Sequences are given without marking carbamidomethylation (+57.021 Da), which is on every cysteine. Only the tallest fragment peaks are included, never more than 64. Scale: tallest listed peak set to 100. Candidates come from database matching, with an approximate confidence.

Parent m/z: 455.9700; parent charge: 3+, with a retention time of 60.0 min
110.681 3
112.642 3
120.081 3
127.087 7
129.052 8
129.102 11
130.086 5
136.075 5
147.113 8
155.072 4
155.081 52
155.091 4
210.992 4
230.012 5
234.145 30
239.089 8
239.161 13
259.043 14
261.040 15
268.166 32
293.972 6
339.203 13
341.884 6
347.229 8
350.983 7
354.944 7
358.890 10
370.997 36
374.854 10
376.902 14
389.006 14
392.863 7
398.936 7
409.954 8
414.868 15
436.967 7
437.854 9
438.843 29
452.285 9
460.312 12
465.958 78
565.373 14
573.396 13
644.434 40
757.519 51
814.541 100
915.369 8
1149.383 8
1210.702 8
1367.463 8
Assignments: y8 at 814.541, y7 at 757.519, y6 at 644.434, b5-NH3++ at 268.166, y2 at 234.145, int PGLAIL at 565.373, b3-NH3 at 339.203, y5 at 573.396, y4 at 460.312, y1-H2O at 129.102, int PGLAI at 452.285, y3 at 347.229, y1 at 147.113, y1-NH3 at 130.086
Possible peptides:
#1 LKNVPGLAILLSK [0.90]
Modifications: none | Precursor mass error: +9.2 ppm | Protein: Ribonuclease P protein subunit p25 (RPP25, Q9BUL9) | Location: 129-141 | Precursor neutral mass: 1364.888 Da

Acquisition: Organism: Homo sapiens. Precursor fragmentation: HCD.